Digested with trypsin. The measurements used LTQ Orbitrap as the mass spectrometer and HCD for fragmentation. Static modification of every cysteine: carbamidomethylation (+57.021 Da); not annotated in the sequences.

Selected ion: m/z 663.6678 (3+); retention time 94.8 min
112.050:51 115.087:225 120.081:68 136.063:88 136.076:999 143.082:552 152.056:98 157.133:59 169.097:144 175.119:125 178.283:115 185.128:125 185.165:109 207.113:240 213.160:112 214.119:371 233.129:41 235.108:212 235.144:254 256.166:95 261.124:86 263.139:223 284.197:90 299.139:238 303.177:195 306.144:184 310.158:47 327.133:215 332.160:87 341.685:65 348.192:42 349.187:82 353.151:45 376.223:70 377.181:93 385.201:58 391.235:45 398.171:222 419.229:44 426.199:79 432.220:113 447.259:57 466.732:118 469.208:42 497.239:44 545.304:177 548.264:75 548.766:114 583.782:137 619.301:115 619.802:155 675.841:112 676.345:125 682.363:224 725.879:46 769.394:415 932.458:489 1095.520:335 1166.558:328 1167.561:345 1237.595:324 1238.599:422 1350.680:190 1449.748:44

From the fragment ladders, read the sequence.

The precursor at m/z 663.6678 with charge 3+ has a neutral mass of 1987.982 Da.

y ions in order from the C-terminus, measured from water plus a proton (19.018):
y1 175.119: +156.101 = R
y ion 303.177: +128.058 = possibly Q, or A + G
y ion 432.220: +129.043 = E
y ion 545.304: +113.084 = L/I
y ion 682.363: +137.059 = H
y ion 769.394: +87.031 = S
y ion 932.458: +163.064 = Y
y ion 1095.520: +163.062 = Y
y ion 1166.558: +71.038 = A
y ion 1237.595: +71.037 = A
y ion 1350.680: +113.085 = L/I
y ion 1449.748: +99.068 = V
The last y ion falls 539.24 short of MH+, which corresponds to an unread stretch

b ions in order from the N-terminus, measured from a proton (1.007):
b2 143.082: +142.075 = a mass that would fit A + A
b3 214.119: +71.037 = A
b4 377.181: +163.062 = Y

Given the precursor mass, the b ion at 377.181 and the y ion at 1449.748 break bonds that are 163.07 apart: Y

What the steps support is <gap 142.075>AYYVLAAYYSHLE<gap 128.058>R; they leave the rest open. Read L as L or I.

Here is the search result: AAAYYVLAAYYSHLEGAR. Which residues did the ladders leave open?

AA weighs 142.074, for the gap of 142.075.
GA weighs 128.059, for the gap of 128.058.
Its calculated mass is 1987.979 Da, and the precursor gives 1987.982.

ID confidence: 0.99
Interpreted peaks: 115.087 -> a2, 136.076 -> Imm-Y, 143.082 -> b2, 157.133 -> int(LA-28), 175.119 -> y1, 185.128 -> int(LA), 185.165 -> int(VL-28), 207.113 -> int(AY-28), 213.160 -> int(VL), 214.119 -> b3, 235.108 -> int(AY), 235.144 -> int(YV-28), 256.166 -> int(LAA), 263.139 -> int(YV), 284.197 -> int(VLA), 299.139 -> int(YY-28), 303.177 -> y3, 306.144 -> int(AAY), 327.133 -> int(YY), 341.685 -> y6^2+, 349.187 -> a4, 376.223 -> int(YVL), 377.181 -> b4, 385.201 -> y7^2+, 398.171 -> int(AYY), 419.229 -> int(LAAY), 426.199 -> int(YYV), 432.220 -> y4, 447.259 -> int(YVLA), 466.732 -> y8^2+, 469.208 -> int(AAYY), 497.239 -> int(AYYV), 545.304 -> y5, 548.264 -> y9^2+, 583.782 -> y10^2+, 619.301 -> y11^2+, 619.802 -> y11^2+ iso1, 675.841 -> y12^2+, 676.345 -> y12^2+ iso1, 682.363 -> y6, 769.394 -> y7, 932.458 -> y8, 1095.520 -> y9, 1166.558 -> y10, 1167.561 -> y10 iso1, 1237.595 -> y11, 1238.599 -> y11 iso1, 1350.680 -> y12, 1449.748 -> y13